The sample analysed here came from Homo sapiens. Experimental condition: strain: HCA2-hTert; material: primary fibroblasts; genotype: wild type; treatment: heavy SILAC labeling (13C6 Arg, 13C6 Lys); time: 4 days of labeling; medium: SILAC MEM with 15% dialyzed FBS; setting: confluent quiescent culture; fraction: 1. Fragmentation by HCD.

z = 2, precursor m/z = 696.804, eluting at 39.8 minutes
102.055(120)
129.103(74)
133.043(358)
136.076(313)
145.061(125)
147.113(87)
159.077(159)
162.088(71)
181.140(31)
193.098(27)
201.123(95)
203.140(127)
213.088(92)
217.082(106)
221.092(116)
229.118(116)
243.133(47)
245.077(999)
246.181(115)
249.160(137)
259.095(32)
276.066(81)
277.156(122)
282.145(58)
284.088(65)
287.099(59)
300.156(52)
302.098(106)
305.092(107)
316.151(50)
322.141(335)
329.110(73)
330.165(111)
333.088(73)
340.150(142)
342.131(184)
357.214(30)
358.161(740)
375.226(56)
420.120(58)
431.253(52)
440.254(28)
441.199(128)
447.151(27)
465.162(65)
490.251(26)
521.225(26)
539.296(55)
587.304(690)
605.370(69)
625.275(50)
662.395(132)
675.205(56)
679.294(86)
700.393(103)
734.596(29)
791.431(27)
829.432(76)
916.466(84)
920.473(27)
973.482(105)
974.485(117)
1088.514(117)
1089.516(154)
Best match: SGC(+57.02)DGSEIPDEVK
How sure: 99%
Elemental formula: C55H89N15O25S
Calculated monoisotopic mass: 1391.5875 Da
Species: Homo sapiens
Precursor neutral mass: 1391.593 Da
Peaks accounted for:
m/z 102.06: immonium E
m/z 129.10: y(1)-H2O
m/z 133.04: immonium C(cam)
m/z 145.06: b(2)
m/z 147.11: y(1)
m/z 246.18: y(2)
m/z 305.09: b(3)
m/z 330.17: internal-SEI
m/z 333.09: internal-GC(+57.02)D
m/z 342.13: internal-PDE
m/z 357.21: y(3)-H2O
m/z 375.23: y(3)
m/z 420.12: b(4)
m/z 441.20: internal-PDEV
m/z 490.25: y(4)
m/z 587.30: y(5)
m/z 675.21: b(7)-H2O
m/z 700.39: y(6)
m/z 829.43: y(7)
m/z 916.47: y(8)
m/z 973.48: y(9)
m/z 974.49: y(9) 13C
m/z 1088.51: y(10)
m/z 1089.52: y(10) 13C